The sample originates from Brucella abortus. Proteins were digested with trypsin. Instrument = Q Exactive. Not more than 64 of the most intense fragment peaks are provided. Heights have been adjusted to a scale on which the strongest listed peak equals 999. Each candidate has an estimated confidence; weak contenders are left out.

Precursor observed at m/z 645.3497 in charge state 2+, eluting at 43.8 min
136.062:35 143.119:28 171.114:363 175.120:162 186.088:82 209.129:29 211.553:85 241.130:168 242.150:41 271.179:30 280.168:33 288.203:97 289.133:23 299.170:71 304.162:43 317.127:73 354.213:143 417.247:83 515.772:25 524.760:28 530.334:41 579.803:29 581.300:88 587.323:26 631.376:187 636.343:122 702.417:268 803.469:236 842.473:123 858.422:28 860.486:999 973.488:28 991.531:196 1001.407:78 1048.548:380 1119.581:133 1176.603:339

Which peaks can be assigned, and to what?
m/z 175.120: y1 +R
m/z 304.162: y2 +E
m/z 417.247: y3 +I
m/z 530.334: y4 +I
m/z 631.376: y5 +T
m/z 702.417: y6 +A
m/z 803.469: y7 +T
m/z 860.486: y8 +G
m/z 991.531: y9 +M
m/z 1048.548: y10 +G
m/z 1119.581: y11 +A
m/z 1176.603: y12 +G
m/z 171.114: b2 +IG
m/z 242.150: b3 +A
m/z 299.170: b4 +G
m/z 842.473: y8-H2O
m/z 515.772: y10-H2O 2+
m/z 579.803: y12-H2O 2+
m/z 143.119: a2
m/z 271.179: a4
m/z 636.343: prec-H2O 2+
m/z 186.088: GAG internal
m/z 317.127: GAGM internal

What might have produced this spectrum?
IGAGMGTATIIER
ID confidence: confident

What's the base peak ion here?
m/z 860.486 is assigned as y8, that is, the last 8 residues (GTATIIER), charge 1+.